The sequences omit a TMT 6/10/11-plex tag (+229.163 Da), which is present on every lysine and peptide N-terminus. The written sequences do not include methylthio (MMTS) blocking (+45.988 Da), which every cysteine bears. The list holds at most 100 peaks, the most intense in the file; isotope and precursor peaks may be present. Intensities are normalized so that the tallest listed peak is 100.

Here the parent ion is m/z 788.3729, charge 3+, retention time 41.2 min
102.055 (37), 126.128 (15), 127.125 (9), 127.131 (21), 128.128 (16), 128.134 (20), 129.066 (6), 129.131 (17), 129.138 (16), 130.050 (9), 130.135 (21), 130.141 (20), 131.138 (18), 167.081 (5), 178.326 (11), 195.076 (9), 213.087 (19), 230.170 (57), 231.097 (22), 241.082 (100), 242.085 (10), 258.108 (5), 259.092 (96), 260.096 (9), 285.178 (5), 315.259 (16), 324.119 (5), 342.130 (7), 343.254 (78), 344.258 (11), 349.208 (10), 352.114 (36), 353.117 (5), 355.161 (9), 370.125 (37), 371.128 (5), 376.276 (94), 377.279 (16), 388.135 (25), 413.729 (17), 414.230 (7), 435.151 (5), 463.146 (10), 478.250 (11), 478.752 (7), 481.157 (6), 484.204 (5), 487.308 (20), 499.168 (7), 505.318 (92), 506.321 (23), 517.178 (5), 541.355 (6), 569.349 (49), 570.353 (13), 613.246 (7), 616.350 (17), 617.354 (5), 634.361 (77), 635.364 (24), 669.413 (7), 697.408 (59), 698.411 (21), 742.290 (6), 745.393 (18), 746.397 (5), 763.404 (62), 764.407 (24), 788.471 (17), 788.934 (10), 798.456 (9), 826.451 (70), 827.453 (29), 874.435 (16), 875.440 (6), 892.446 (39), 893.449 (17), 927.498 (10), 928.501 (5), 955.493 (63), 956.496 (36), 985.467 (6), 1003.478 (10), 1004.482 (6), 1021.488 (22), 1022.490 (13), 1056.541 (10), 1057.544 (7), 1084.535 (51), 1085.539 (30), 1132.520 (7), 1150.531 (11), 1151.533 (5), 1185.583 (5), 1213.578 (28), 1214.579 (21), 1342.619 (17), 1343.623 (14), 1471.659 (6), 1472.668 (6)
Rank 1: LPEQEEEEEEEEEEK
Match confidence: very strong
PTMs: only the fixed ones
Elemental formula: C93[13C]8H157N19[15N]2O43
Calculated mass: 2362.0953 Da
Backbone bonds with an ion: 13 of 14
Protein: Protein phosphatase 1F (Ppm1f, Q8CGA0)
Species: Mus musculus
Peaks accounted for: 102.055 imm E; 126.128 tag reporter; 127.125 tag reporter; 127.131 tag reporter; 128.128 tag reporter; 128.134 tag reporter; 129.131 tag reporter; 129.138 tag reporter; 130.135 tag reporter; 130.141 tag reporter; 131.138 tag reporter; 230.170 intact tag; 231.097 internal EE-CO; 241.082 internal EE-H2O; 242.085 internal EE-H2O 13C; 258.108 internal EQ; 259.092 internal EE; 260.096 internal EE 13C; 315.259 a1; 343.254 b1; 344.258 b1 13C; 355.161 internal PEQ; 370.125 internal EEE-H2O; 371.128 internal EEE-H2O 13C; 376.276 y1; 377.279 y1 13C; 388.135 internal EEE; 484.204 internal PEQE; 487.308 y2-H2O; 505.318 y2; 506.321 y2 13C; 517.178 internal EEEE; 541.355 a3; 569.349 b3; 570.353 b3 13C; 613.246 internal PEQEE; 616.350 y3-H2O; 617.354 y3-H2O 13C; 634.361 y3; 635.364 y3 13C; 669.413 a4; 697.408 b4; 698.411 b4 13C; 742.290 internal PEQEEE; 745.393 y4-H2O; 746.397 y4-H2O 13C; 763.404 y4; 764.407 y4 13C; 798.456 a5; 826.451 b5; 827.453 b5 13C; 874.435 y5-H2O; 875.440 y5-H2O 13C; 892.446 y5; 893.449 y5 13C; 927.498 a6; 928.501 a6 13C; 955.493 b6; 956.496 b6 13C; 1003.478 y6-H2O; 1004.482 y6-H2O 13C; 1021.488 y6; 1022.490 y6 13C; 1056.541 a7; 1057.544 a7 13C; 1084.535 b7; 1085.539 b7 13C; 1132.520 y7-H2O; 1150.531 y7; 1151.533 y7 13C; 1185.583 a8; 1213.578 b8; 1214.579 b8 13C; 1342.619 b9; 1343.623 b9 13C; 1471.659 b10; 1472.668 b10 13C

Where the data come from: Origin (species): Mus musculus. Sample details: strain: C57BL/6J; material: quadriceps muscle; extract: TiO2 phosphopeptide enrichment (acetyl-lysine flow-through); sex: male; mixed groups: young, aged, aged + Corylin, pooled reference. Proteins were subjected to digestion with trypsin. Measurements were performed with Orbitrap Fusion Lumos as the instrument.